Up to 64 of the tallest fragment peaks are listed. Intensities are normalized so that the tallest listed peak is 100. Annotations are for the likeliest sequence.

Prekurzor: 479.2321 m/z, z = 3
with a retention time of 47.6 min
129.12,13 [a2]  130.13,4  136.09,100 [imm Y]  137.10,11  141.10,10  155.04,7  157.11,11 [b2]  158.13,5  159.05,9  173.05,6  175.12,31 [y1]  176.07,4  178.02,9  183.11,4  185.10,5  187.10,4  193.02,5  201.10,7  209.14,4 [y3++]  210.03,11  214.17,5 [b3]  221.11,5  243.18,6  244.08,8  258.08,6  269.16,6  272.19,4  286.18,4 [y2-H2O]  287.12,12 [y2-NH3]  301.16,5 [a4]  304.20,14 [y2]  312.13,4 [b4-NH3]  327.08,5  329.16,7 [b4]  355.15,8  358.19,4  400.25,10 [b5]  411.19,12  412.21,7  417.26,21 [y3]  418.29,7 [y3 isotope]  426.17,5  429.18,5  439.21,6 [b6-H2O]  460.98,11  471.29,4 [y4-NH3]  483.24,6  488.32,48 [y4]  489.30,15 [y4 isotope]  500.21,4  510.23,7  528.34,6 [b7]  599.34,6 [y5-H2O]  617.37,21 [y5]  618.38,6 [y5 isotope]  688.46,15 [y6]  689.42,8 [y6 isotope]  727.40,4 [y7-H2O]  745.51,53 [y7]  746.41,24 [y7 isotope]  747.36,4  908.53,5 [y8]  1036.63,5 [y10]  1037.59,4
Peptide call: VGGN[Deamidated]AGAYGAEALER (95%)
Mods: deamidation on N4
Monoisotopic mass: 1434.6739 Da
Precursor error: +0.4 ppm
Matched intensity: 68%
Backbone bonds with an ion: 12 of 14
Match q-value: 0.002
Order not fixed by the main ion series: V1-G2, G6-A7

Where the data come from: Cleavage enzyme: trypsin. Fragmented by HCD. The fragment scans are low resolution (about ±0.5 m/z).